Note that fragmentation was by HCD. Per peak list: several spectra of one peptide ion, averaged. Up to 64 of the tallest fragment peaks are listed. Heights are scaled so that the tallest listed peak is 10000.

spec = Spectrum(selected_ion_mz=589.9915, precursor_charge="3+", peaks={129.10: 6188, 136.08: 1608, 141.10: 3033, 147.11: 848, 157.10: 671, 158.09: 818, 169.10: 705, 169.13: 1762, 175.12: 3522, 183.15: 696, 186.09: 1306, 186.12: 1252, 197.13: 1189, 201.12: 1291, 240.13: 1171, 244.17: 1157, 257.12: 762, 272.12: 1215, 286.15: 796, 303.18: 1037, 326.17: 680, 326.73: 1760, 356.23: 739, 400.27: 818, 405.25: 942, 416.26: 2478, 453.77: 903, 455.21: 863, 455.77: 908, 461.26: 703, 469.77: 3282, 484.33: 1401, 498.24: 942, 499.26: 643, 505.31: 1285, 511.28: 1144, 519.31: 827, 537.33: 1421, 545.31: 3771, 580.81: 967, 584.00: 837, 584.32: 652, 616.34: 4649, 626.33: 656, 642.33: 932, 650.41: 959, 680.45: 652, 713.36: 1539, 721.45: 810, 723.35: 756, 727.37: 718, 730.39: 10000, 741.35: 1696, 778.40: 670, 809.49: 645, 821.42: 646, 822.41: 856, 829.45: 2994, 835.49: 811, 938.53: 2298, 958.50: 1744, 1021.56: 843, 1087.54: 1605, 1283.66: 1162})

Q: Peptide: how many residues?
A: The peptide is 15 residues long.

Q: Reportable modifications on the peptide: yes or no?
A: Yes, this peptide has carboxymethylation on K4.

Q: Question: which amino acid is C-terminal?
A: R, that is, arginine.

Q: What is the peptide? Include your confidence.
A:
- KVAK[+58.0055]PVEEVNAEIQR 99%

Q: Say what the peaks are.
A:
175.12 y1
303.18 y2
416.26 y3
545.31 y4
616.34 y5
730.39 y6
829.45 y7
958.50 y8
1087.54 y9
1283.66 y11
642.33 y11^2
158.09 y1-NH3
286.15 y2-NH3
713.36 y6-NH3
141.10 b3-H2O^2
461.26 b8-H2O^2
1021.56 b9-NH3
511.28 b9-NH3^2
169.13 PV-CO internal
186.09 NA internal
197.13 PV internal
326.17 PVE internal
455.21 PVEE internal

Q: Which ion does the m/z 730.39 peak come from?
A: Peak m/z 730.39 -> y6: the last 6 residues (NAEIQR), charge 1+.

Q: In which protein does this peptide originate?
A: Peptide deformylase (def, P0A6K3), residues 16 to 30.

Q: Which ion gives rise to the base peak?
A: That peak, m/z 730.39, is y6: the last 6 residues (NAEIQR), charge 1+.

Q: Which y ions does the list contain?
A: y1, y2, y3, y4, y5, y6, y7, y8, y9 and y11.